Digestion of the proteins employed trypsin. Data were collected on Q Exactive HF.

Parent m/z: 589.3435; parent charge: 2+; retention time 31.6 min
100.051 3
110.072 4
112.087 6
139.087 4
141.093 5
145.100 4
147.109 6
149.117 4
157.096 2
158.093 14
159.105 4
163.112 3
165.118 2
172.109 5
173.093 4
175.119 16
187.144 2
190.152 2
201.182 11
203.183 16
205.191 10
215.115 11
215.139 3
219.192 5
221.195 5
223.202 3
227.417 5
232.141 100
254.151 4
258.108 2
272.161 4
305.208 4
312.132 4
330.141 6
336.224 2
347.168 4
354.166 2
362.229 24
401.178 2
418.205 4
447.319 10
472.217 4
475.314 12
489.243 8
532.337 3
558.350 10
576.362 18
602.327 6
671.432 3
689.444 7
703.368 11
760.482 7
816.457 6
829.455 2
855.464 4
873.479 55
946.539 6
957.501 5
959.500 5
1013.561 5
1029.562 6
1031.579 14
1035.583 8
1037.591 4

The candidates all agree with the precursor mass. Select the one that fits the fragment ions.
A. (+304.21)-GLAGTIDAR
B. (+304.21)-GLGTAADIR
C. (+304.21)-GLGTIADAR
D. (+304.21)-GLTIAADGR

(+304.21)-GLTIAADGR, choice D. b and y ion matches: 5 for A, 6 for B, 6 for C and 14 for D.

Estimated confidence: firm
Annotated peaks: y2 at 232.14; b1 at 362.23; b3 at 576.36; y1 at 175.12; y1-NH3 at 158.09; b2 at 475.31; y7 at 703.37; y2-NH3 at 215.12; a2 at 447.32; b3-H2O at 558.35; y5 at 489.24; b5 at 760.48; b4 at 689.44; Imm-R-NH3 at 112.09; y8 at 816.46; b7 at 946.54; y3-NH3 at 330.14; y6 at 602.33; y5-NH3 at 472.22; y4 at 418.21; y3 at 347.17; b4-H2O at 671.43; internal LT at 215.14; y4-NH3 at 401.18; internal LT-CO at 187.14; internal AAD at 258.11